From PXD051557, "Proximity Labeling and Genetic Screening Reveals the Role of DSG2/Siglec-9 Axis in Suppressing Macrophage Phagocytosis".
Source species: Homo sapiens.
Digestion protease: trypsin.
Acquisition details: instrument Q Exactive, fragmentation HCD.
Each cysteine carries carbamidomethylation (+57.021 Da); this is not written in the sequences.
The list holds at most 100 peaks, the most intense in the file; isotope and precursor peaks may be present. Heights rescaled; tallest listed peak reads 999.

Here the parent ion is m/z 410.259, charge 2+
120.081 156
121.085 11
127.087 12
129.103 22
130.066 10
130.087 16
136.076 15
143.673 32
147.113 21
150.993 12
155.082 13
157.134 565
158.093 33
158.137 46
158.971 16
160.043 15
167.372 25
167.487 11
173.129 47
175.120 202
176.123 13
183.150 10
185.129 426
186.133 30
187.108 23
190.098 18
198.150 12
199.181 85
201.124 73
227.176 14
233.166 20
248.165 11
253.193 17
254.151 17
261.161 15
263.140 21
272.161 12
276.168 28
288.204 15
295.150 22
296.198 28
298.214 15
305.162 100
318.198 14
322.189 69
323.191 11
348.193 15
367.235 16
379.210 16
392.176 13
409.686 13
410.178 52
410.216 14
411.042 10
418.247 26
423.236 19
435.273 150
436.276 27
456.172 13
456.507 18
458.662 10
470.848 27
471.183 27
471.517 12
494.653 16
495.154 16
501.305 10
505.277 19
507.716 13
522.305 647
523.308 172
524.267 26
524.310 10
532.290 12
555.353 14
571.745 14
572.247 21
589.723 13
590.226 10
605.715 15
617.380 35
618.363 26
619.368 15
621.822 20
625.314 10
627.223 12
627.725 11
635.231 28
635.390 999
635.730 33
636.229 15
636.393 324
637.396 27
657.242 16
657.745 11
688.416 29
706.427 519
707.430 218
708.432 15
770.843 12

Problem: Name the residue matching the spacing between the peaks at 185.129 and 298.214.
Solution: Gap 113.085: leucine or isoleucine (L/I), residue mass 113.084.

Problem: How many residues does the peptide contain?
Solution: 7 residues long.

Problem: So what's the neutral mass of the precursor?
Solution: Taking the proton mass 1.00728 off the m/z and then multiplying by 2 gives 818.503 Da.

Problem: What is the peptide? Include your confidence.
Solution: LALSLFR
Confidence: 90%
Runners-up: n/a

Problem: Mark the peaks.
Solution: imm(F) 120.08 | imm(F) M+1 121.09 | a2 157.13 | y1-NH3 158.09 | a2 M+1 158.14 | int(LS-CO) 173.13 | y1 175.12 | y1 M+1 176.12 | b2 185.13 | b2 M+1 186.13 | int(LS) 201.12 | int(LF-CO) 233.17 | int(ALS-H2O) 254.15 | int(LF) 261.16 | int(ALS) 272.16 | b3 298.21 | y2-NH3 305.16 | y5++ 318.20 | y2 322.19 | y2 M+1 323.19 | int(SLF) 348.19 | b4-H2O 367.24 | y3-NH3 418.25 | y3 435.27 | y3 M+1 436.28 | y4-NH3 505.28 | y4 522.31 | y4 M+1 523.31 | y4 M+2 524.31 | y5-H2O 617.38 | y5-NH3 618.36 | y5-NH3 M+1 619.37 | y5 635.39 | y5 M+1 636.39 | y5 M+2 637.40 | y6-H2O 688.42 | y6 706.43 | y6 M+1 707.43 | y6 M+2 708.43

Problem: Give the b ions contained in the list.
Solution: b2 and b3.

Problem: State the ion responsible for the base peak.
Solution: The peak at m/z 635.390 comes from y5, that is, the last 5 residues (LSLFR), charge 1+.

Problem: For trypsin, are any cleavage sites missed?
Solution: None present.

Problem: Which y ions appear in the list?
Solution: y1, y2, y3, y4, y5 and y6.